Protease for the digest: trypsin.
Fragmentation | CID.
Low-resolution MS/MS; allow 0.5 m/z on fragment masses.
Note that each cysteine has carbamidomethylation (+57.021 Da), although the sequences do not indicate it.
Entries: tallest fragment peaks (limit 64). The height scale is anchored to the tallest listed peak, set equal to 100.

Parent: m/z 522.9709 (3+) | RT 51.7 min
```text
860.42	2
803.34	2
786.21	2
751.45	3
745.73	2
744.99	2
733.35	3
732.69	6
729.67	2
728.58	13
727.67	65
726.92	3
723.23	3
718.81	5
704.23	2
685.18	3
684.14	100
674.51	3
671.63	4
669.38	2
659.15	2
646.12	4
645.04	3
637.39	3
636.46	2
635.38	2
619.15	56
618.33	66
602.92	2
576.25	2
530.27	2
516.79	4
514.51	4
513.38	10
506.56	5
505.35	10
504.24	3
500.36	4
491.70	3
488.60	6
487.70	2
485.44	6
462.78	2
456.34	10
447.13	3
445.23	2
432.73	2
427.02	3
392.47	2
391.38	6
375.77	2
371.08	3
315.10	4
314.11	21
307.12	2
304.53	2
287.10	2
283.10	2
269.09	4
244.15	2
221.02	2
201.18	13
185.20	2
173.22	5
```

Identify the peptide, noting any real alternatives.
ISMPEIDLNLK(+6.02)GPK(+6.02) [99%]

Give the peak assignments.
a2 = 173.22, b2 = 201.18, y3 = 307.12, b3-H2O = 314.11, y7++ = 391.38, y12+++ = 456.34, y9++ = 505.35, y11++ = 618.33, y12++ = 684.14, y13++ = 727.67